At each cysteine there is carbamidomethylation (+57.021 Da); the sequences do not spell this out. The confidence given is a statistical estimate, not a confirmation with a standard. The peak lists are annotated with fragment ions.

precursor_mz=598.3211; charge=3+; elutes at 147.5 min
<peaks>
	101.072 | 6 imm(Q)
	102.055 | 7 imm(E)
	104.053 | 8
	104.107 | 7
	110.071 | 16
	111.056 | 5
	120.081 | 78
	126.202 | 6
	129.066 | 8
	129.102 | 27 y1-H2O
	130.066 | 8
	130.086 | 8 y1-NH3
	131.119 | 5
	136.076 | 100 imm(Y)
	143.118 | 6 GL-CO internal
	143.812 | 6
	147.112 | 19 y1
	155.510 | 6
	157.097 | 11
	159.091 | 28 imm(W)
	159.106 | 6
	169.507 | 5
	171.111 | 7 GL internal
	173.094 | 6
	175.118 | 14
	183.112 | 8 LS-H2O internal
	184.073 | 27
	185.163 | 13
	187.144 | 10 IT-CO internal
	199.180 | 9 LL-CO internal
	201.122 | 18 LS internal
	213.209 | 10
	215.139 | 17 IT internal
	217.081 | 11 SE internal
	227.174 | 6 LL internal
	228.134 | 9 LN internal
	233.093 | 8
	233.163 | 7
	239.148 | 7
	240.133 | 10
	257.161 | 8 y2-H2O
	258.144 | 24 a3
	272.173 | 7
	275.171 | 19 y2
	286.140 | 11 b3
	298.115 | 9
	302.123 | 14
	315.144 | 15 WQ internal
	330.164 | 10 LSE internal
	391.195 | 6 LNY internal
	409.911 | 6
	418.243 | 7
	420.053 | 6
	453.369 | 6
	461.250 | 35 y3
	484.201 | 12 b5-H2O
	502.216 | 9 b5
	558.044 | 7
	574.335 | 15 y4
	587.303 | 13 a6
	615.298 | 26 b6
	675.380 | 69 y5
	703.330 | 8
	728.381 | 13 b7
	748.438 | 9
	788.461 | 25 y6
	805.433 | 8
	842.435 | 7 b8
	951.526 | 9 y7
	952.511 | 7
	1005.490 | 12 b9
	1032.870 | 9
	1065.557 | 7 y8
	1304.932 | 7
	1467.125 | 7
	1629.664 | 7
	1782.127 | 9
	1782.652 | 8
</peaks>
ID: N[Deamidated]GLSELLNYITLWQK
Probability: 98%
Runners-up: -
Formula: C83H129N19O25
Intensity explained: 61%
Bond coverage: 11 of 14
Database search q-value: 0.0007
Protein match: Transmembrane channel-like protein 5 (Tmc5, Q32NZ6)
Location: 381-395
Taxon: Mus musculus
Precursor neutral mass: 1791.941 Da
Order not fixed by the main ion series: N1-L3, S4-E5

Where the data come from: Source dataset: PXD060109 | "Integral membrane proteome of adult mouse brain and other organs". Biological source: Mus musculus. Recorded for this sample: genotype: wild type; material: intestine; extract: integral membrane fraction (carbonate-extracted); time: adult. Digest: trypsin.